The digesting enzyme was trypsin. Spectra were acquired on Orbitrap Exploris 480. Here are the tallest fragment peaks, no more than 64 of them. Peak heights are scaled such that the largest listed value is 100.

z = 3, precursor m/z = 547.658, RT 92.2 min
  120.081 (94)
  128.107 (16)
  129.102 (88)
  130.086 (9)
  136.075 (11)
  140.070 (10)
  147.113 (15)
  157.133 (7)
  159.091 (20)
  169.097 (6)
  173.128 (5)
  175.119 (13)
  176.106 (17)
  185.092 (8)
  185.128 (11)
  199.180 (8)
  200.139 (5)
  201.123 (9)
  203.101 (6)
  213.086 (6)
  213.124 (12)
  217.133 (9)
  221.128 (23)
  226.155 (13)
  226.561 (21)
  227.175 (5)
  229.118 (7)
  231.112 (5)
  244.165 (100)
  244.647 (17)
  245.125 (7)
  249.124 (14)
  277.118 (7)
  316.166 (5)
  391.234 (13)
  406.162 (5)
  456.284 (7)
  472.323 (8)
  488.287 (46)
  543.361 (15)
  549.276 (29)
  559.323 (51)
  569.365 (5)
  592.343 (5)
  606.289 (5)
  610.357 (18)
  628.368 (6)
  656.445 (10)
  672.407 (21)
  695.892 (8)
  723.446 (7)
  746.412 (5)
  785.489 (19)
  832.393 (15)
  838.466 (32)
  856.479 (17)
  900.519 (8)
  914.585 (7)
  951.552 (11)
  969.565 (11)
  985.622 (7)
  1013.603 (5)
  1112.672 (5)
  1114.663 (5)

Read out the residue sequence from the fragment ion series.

From precursor m/z 547.658 and charge 3+, the neutral mass comes to 1639.952 Da.

y ladder, starting at 19.018 for water plus a proton, read from the C-terminus:
y1 147.113: +128.095 = K
y2 244.165: +97.052 = P
y3 391.234: +147.069 = F
y4 488.287: +97.053 = P
y5 559.323: +71.036 = A
y6 672.407: +113.084 = L/I
y7 785.489: +113.082 = L/I
y8 900.519: +115.030 = D
y9 1013.603: +113.084 = L/I
y10 1112.672: +99.069 = V
From the last y ion up to MH+: 528.29 = residues not identified by this step

We read the b series from the N-terminus, starting from a proton (1.007):
b ion 628.368: +627.361 = residues not identified by this step
b ion 856.479: +228.111 = possibly D + L/I, or E + V, or M + P (order not shown)
b ion 969.565: +113.086 = L/I

From these steps alone: <gap 528.29>VLDLLAPFPK. L stands for leucine or isoleucine, which have the same mass.

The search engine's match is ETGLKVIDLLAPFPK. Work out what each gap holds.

528.29: ETGLK, 528.291 by calculation
Peptide mass: 1639.955 Da (calculated).

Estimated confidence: confident, 99%
Labelled peaks:
  120.08 Imm-F
  129.10 y1-H2O
  130.09 y1-NH3
  147.11 y1
  157.13 LA-CO internal
  169.10 AP internal
  185.13 LA internal
  199.18 LL-CO internal
  201.12 ID-CO internal
  203.10 a2
  213.09 b2-H2O
  226.16 y2-H2O
  227.18 LL internal
  229.12 ID internal
  244.17 y2
  244.65 y4(2+)
  316.17 APF internal
  391.23 y3
  456.28 KVID internal
  488.29 y4
  559.32 y5
  610.36 b6-H2O
  628.37 b6
  672.41 y6
  723.45 b7-H2O
  785.49 y7
  838.47 b8-H2O
  856.48 b8
  900.52 y8
  951.55 b9-H2O
  969.57 b9
  1013.60 y9
  1112.67 y10